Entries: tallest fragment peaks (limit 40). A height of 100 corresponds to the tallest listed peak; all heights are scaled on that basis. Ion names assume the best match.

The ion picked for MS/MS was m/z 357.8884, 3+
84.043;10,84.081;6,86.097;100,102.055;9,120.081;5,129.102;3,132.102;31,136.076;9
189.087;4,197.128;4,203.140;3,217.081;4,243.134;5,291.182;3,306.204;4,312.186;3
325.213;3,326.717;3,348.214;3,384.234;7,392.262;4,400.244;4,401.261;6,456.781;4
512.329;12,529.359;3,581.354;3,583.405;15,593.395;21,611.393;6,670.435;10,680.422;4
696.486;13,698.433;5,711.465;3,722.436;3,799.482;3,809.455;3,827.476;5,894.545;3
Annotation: Imm-L/I at 86.097, y1 at 132.102, a5 at 583.405, b4 at 512.329, Imm-E-H2O at 84.043, Imm-E at 102.055, b3 at 384.234, b5 at 611.393, Imm-K-NH3 at 84.081, y2-H2O at 243.134, b5^2 at 306.204, internal-SE at 217.081, internal-SE-CO at 189.087
Peptide candidates:
1. RLNKVISEL, strong
Modifications: none; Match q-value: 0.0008; Source protein: Large ribosomal subunit protein P2 (RPLP2, P05387); Location: 38-46; Taxon: Homo sapiens; Precursor neutral mass: 1070.643 Da

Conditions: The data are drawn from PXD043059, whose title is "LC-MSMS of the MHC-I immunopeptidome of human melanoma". The biological material was derived from Homo sapiens. Conditions of this sample: extract: MHC class I immunoprecipitated peptides. The peptides were measured without protease digestion. The instrument was orbitrap.